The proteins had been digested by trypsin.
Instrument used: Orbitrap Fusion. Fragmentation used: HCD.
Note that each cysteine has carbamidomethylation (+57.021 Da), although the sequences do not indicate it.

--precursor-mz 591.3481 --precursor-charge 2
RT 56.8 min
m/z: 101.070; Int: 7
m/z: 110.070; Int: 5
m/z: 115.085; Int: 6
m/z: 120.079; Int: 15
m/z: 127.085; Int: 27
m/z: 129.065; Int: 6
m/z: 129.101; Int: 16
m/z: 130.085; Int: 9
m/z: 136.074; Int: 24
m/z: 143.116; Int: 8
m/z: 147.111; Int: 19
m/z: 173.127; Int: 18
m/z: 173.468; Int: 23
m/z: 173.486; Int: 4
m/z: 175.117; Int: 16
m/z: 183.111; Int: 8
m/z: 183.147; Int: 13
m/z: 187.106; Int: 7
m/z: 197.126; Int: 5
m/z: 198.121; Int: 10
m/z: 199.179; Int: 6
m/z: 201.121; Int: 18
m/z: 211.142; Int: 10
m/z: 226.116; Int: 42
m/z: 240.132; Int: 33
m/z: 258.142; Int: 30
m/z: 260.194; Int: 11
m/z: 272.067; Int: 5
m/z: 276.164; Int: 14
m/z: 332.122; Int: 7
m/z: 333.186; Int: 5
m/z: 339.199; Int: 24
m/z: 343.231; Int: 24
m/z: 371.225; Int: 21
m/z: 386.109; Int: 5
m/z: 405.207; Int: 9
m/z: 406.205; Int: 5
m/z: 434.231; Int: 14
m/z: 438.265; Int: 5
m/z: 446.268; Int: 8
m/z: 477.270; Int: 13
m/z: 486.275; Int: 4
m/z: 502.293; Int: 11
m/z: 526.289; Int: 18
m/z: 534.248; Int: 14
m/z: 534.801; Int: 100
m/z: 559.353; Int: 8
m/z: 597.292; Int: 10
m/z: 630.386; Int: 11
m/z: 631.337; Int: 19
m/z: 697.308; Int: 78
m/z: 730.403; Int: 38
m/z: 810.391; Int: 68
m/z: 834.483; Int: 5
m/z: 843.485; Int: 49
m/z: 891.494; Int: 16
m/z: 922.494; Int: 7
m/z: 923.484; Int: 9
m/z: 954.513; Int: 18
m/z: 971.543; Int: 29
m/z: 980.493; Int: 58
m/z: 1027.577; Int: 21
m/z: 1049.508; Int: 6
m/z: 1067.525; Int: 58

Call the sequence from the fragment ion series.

The neutral mass calculated from the precursor m/z 591.3481 and charge 2+ is 1180.682 Da.

The y series is read from the C-terminus and starts from water plus a proton (19.018):
y1 147.111: +128.093 = K
y2 260.194: +113.083 = L/I
y4 502.293: +242.099 = a gap consistent with N + Q
y5 631.337: +129.044 = E
y6 730.403: +99.066 = V
y7 843.485: +113.082 = L/I
y8 971.543: +128.058 = Q
Taking the last y ion from MH+ leaves 210.15 = a gap consistent with L/I + P

The b series is read from the N-terminus and starts from a proton (1.007):
b2 211.142: +210.135 = a gap consistent with L/I + P
b3 339.199: +128.057 = Q
b(n) 922.494: +583.295 = a gap that this step does not resolve
Step from the final b ion to the whole peptide (MH+ - H2O): 241.18 = a gap consistent with K + L/I

That gives (210.135 Da)QLVE(242.099 Da)LK; these steps do not settle the rest. Leu and Ile weigh the same, so both are written L.

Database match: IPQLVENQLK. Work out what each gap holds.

Gap 210.135 -> IP (210.137)
Gap 242.099 -> NQ (242.102)
Calculated mass 1180.682 Da; observed 1180.682 Da.

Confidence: 99%
Peak assignments: imm(Q) at 101.07 | y1-H2O at 129.10 | y1-NH3 at 130.09 | y1 at 147.11 | a2 at 183.15 | b2 at 211.14 | y2 at 260.19 | b3 at 339.20 | y3-NH3 at 371.23 | int(PQLV) at 438.27 | y8-H2O^2 at 477.27 | y8^2 at 486.28 | y4 at 502.29 | y9-NH3^2 at 526.29 | y9^2 at 534.80 | y5 at 631.34 | y6 at 730.40 | y7 at 843.49 | b8 at 922.49 | y8-NH3 at 954.51 | y8 at 971.54
Probably co-isolated: ISGLIYEETR, 2+, precursor 590.81. Ions: y1 at 175.12 | b2 at 201.12 | b3 at 258.14 | y2 at 276.16 | y3 at 405.21 | y4 at 534.25 | y5 at 697.31 | y6 at 810.39 | y8 at 980.49 | y9 at 1067.53